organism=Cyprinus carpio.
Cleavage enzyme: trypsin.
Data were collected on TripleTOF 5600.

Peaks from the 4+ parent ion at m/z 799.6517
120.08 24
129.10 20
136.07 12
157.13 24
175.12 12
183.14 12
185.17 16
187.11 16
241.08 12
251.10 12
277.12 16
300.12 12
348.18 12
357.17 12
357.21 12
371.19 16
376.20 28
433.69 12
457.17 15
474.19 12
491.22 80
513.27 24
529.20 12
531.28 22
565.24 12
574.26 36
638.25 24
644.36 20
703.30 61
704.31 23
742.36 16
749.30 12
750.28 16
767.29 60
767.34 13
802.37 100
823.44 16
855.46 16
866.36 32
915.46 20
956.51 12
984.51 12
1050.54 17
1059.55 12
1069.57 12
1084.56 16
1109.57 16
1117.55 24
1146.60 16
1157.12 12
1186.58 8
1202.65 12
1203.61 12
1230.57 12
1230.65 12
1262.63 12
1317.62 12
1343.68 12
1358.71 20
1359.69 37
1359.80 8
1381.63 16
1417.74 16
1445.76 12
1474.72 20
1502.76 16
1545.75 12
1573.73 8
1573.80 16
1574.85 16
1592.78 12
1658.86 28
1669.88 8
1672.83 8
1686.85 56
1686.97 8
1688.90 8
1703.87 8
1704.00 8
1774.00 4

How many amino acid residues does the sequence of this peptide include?
27 amino acid residues.

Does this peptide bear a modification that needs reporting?
Yes, the peptide is modified: oxidation on M23.

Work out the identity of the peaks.
175.12 [y1], 376.20 [y3], 491.22 [y4], 638.25 [y5], 767.29 [y6], 866.36 [y7], 433.69 [y7^2+], 1381.63 [y12], 1117.55 [b9], 1230.65 [b10], 1358.71 [b11], 1573.80 [b13], 1686.85 [b14], 1059.55 [b18^2+], 474.19 [y4-17], 574.26 [y5-64], 703.30 [y6-64], 749.30 [y6-18], 750.28 [y6-17], 802.37 [y7-64], 1317.62 [y12-64], 1359.69 [y23-17^2+], 1669.88 [b14-17], 956.51 [b16-18^2+], 1050.54 [b18-18^2+], 1157.12 [b20-17^2+], 157.13 [a2], 1202.65 [a10], 1658.86 [a14], 357.21 [IKD internal], 120.08 [F immonium]

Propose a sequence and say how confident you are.
1. AIFEEELRELQSQIKDTSVIVEM(+15.99)DNSR - confident